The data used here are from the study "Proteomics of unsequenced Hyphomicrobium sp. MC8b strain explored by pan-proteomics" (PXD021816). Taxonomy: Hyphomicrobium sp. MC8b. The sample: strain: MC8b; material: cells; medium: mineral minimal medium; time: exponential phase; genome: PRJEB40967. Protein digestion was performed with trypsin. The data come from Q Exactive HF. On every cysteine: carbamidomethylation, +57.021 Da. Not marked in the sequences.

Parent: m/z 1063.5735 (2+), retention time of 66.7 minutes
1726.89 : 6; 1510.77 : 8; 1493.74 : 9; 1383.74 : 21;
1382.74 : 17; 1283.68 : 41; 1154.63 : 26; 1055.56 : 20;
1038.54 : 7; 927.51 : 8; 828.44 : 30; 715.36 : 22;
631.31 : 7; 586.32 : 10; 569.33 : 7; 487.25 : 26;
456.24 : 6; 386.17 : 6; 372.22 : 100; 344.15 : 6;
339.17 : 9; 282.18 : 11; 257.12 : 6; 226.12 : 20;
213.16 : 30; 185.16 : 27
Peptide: IVSTSQQVEVQVLEVDPQK
Confidence: 0.99
Mods: none
Monoisotopic mass: 2125.1267 Da
Mass error: +2.7 ppm
Bond coverage: 11 of 18
Measured neutral mass: 2125.132 Da
Order taken from the database: I1-V2, S3-Q7, P17-K19
Fragment matches: 185.16 a2; 213.16 b2; 226.12 PQ internal; 257.12 QQ internal; 282.18 b3-H2O; 344.15 SQQ internal; 372.22 y3; 456.24 QVEV internal; 487.25 y4; 586.32 y5; 715.36 y6; 828.44 y7; 927.51 y8; 1038.54 y9-NH3; 1055.56 y9; 1154.63 y10; 1283.68 y11; 1382.74 y12; 1383.74 y12 M+1